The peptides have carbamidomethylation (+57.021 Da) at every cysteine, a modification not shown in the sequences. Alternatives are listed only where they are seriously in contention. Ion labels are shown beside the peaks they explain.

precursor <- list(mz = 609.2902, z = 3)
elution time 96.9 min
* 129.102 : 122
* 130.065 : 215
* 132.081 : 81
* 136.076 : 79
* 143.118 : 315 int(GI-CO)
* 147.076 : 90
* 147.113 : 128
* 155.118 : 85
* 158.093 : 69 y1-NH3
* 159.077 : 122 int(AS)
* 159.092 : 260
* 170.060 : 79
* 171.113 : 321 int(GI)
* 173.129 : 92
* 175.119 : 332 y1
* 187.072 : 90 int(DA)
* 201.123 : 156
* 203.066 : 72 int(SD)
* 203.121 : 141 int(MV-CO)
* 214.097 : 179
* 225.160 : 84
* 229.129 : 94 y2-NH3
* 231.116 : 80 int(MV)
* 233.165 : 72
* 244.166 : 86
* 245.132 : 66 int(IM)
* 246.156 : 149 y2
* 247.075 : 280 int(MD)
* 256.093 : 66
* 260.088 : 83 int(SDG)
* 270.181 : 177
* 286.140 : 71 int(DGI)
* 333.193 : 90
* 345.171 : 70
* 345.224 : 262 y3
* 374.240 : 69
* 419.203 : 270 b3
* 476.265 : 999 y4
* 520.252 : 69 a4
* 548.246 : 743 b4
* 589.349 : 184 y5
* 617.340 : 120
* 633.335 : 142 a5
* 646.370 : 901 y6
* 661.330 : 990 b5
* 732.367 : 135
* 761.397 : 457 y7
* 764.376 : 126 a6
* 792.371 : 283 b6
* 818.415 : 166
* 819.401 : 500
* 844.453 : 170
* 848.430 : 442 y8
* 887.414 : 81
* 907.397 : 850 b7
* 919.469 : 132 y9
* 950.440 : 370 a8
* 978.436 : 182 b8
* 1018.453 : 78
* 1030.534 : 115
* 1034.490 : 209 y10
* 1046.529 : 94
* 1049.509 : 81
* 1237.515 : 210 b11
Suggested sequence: RFDEIMDASDGIMVAR
Probability correct: 99%
Other candidates: none found
Mods: none
Calculated mass: 1824.8499 Da
Explained intensity: 73%
Cleavages seen: 13 of 15
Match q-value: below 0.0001
From protein: Pyruvate kinase (pkma, A0A8C4EPV1)
Precursor neutral mass: 1824.849 Da

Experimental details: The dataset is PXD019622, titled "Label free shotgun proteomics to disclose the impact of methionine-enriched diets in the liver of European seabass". The sample was obtained from Dicentrarchus labrax. Sample details: material: liver; time: 85 days of feeding. enzyme=trypsin. Recorded on Q Exactive.